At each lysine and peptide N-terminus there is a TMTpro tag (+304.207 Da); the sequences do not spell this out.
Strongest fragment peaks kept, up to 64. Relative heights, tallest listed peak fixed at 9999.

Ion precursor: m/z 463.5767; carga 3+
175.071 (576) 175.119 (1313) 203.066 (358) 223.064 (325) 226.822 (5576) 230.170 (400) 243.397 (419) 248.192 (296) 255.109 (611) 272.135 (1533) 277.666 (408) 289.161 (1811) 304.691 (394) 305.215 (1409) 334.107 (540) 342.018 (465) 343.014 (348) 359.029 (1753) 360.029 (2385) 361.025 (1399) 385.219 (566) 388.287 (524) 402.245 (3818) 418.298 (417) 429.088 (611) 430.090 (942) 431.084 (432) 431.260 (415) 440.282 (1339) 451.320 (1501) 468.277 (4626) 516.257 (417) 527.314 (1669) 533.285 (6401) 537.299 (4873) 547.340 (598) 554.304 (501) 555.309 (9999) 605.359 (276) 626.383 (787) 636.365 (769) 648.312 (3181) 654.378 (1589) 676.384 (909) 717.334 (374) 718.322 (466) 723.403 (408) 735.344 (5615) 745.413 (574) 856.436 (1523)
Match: YSVSDMINR
Confidence in the match: secure
Other candidates: none in contention
Modifications: only the fixed ones | Mass error: -0.6 ppm | Backbone bonds with an ion: 8 of 8 | Measured neutral mass: 1387.708 Da
Fragment ions:
175.119 → y1
289.161 → y2
402.245 → y3
533.285 → y4
648.312 → y5
735.344 → y6
468.277 → b1
555.309 → b2
654.378 → b3
856.436 → b5
272.135 → y2-NH3
385.219 → y3-NH3
516.257 → y4-NH3
717.334 → y6-H2O
718.322 → y6-NH3
537.299 → b2-H2O
636.365 → b3-H2O
723.403 → b4-H2O
440.282 → a1
527.314 → a2
626.383 → a3
175.071 → int SD-CO
203.066 → int SD
334.107 → int SDM
305.215 → whole tag

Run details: Digestion: trypsin. Instrument: Orbitrap Fusion Lumos.